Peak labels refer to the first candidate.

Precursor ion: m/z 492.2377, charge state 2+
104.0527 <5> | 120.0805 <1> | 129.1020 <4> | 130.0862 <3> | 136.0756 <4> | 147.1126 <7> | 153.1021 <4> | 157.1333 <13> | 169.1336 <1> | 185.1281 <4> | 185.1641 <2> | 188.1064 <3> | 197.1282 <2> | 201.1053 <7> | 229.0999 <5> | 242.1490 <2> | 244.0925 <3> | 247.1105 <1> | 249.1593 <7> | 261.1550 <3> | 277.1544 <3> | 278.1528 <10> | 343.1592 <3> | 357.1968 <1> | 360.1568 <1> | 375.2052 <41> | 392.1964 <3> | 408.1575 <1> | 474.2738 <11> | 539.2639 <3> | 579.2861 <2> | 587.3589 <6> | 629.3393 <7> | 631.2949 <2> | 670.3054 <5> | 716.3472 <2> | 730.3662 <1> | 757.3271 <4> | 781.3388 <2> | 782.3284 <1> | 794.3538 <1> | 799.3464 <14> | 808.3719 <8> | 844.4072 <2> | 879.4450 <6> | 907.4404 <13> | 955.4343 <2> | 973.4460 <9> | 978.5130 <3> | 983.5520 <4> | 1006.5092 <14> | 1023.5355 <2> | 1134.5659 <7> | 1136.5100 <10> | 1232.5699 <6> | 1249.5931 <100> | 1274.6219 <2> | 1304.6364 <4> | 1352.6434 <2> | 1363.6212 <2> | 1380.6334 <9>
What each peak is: 147.1126 -> y(1) +K, 261.1550 -> y(2) +N, 392.1964 -> y(3) +M, 539.2639 -> y(4) +F, 670.3054 -> y(5) +M, 799.3464 -> y(6) +E, 185.1281 -> b(2) +AI, 129.1020 -> y(1)-H2O, 130.0862 -> y(1)-NH3, 781.3388 -> y(6)-H2O, 157.1333 -> a(2), 104.0527 -> imm. M, 120.0805 -> imm. F
Interpretation: AIEMFMNK (99%)
Chemical formula: C43H70N10O12S2; Theoretical neutral mass: 982.4616 Da; Precursor error: -0.8 ppm; Intensity explained: 17%; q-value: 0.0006; Neutral mass: 982.461 Da
Probable second peptide in the scan: LYEQHHVVQDMLVPMK, 4+, precursor 492.50. Ions: 277.1544 -> b(2), 278.1528 -> y(2), 375.2052 -> y(3), 474.2738 -> y(4), 587.3589 -> y(5), 808.3719 -> b(6), 907.4404 -> b(7), 1006.5092 -> b(8), 1134.5659 -> b(9), 1249.5931 -> b(10), 1380.6334 -> b(11)

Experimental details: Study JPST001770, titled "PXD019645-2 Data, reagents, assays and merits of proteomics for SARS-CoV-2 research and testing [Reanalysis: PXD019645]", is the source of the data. enzyme=trypsin. Analysis was carried out on Orbitrap Fusion Lumos.